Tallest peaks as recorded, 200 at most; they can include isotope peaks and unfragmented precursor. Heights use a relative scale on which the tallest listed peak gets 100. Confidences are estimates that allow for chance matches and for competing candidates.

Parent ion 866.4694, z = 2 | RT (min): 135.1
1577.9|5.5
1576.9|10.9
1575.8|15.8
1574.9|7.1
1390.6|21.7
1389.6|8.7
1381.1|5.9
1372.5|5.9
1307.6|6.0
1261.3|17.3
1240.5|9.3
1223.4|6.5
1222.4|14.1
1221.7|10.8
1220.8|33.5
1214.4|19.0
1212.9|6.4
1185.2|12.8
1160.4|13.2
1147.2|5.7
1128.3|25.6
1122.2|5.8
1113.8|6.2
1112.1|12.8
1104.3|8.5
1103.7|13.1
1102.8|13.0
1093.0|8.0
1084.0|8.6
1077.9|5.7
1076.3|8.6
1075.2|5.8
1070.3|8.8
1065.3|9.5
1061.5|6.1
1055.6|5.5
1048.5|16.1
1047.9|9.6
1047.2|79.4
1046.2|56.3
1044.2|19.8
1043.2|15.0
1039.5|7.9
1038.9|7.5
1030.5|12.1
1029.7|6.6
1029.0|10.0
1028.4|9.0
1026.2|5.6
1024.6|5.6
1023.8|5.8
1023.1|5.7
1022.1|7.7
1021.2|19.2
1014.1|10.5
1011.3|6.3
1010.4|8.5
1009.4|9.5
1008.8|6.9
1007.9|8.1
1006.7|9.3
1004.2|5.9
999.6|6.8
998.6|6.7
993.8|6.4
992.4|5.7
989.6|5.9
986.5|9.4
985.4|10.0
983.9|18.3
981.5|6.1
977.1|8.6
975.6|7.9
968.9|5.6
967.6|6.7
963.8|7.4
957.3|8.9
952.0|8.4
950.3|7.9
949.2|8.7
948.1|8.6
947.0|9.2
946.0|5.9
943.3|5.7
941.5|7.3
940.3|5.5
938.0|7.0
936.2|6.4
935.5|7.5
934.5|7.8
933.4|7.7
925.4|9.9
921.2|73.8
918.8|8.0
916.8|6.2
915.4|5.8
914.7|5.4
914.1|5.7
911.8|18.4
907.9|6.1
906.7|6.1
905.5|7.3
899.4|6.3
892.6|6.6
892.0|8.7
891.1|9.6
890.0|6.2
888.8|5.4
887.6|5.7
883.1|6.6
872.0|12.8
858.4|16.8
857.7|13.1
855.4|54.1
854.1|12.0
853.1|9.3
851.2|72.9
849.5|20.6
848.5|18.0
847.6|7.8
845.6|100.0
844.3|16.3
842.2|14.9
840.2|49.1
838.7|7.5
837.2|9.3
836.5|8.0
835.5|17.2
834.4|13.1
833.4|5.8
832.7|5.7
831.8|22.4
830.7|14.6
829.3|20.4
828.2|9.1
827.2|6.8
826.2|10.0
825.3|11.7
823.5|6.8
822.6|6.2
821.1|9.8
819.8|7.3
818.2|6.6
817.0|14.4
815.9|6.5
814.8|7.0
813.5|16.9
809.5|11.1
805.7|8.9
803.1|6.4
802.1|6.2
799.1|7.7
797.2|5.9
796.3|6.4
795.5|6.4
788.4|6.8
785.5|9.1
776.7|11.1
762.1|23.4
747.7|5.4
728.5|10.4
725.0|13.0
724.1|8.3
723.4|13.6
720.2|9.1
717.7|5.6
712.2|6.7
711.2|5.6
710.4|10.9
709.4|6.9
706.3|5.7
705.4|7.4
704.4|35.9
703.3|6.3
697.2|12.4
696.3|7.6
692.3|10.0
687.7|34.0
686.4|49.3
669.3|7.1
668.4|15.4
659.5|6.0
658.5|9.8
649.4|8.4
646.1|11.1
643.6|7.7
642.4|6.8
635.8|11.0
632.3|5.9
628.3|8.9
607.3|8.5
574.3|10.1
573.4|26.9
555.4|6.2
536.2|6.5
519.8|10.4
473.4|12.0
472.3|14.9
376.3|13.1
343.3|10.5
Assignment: [+229.1629]-IETLPPELFQC[+57.0215]R
Posterior probability: 0.90
Chemical formula: C75[13C]4H127N18[15N]O22S; Calculated monoisotopic mass: 1730.9228 Da; Bond coverage: 5 of 11; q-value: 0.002; Protein: Volume-regulated anion channel subunit LRRC8A (LRRC8A, Q8IWT6); Measured neutral mass: 1730.924 Da
Ions assigned:
mz,ion
343.3,b1
472.3,b2
555.4,b3-H2O
573.4,b3
574.3,b3 iso1
658.5,a4
668.4,b4-H2O
669.3,b4-H2O iso1
686.4,b4
723.4,y5
857.7,precursor-H2O^2+
1046.2,y8
1389.6,y11

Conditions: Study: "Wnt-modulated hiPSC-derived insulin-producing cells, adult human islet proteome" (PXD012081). The sample analysed here came from Homo sapiens. Experimental condition: run type: fraction series; material: hiPSC-derived pancreatic endocrine cells and adult pancreatic islets (mixed in TMT pool); extract: basic pH reversed-phase peptide fraction. Cleavage enzyme: trypsin. Fragmentation was carried out by CID, with Orbitrap Fusion as the instrument. Fragment masses are of low resolution, good to about 0.5 m/z.